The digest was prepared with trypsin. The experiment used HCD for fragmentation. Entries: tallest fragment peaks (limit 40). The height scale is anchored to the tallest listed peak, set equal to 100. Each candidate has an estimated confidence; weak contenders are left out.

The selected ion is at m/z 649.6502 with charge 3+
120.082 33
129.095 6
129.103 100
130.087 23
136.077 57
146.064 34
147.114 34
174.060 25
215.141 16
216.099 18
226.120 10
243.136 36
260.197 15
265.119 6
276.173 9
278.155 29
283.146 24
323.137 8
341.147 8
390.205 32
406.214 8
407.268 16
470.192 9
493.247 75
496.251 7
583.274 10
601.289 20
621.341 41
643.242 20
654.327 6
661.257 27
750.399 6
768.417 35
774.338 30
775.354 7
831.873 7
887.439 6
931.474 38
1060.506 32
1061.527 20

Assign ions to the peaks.
y1 +K at 147.11; y2 +M at 278.16; y3 +Q at 406.21; y4 +S at 493.25; y5 +K at 621.34; y6 +F at 768.42; y7 +Y at 931.47; y14^2 at 887.44; b1 +[Acetyl]-M at 174.06; b5 at 661.26; b6 +L at 774.34; y1-18 at 129.10; y1-17 at 130.09; y6-18 at 750.40; b5-18 at 643.24; a1 at 146.06; internal EL-28 at 215.14; internal SQ at 216.10; internal EL at 243.14; internal FK at 276.17; imm(F) at 120.08; imm(Y) at 136.08

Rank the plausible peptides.
[Acetyl]-MDDKELIEYFKSQMK [99%]

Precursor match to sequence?
Compared with the calculated m/z (649.6461), the error amounts to +6.3 ppm.

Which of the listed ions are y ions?
y1, y2, y3, y4, y5, y6, y7 and y14.

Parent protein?
Translation initiation factor eIF2B subunit alpha (EIF2B1, Q14232), residues 1 to 15.

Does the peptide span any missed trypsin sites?
Missed cleavages: 2; C-terminal to K4 and K11.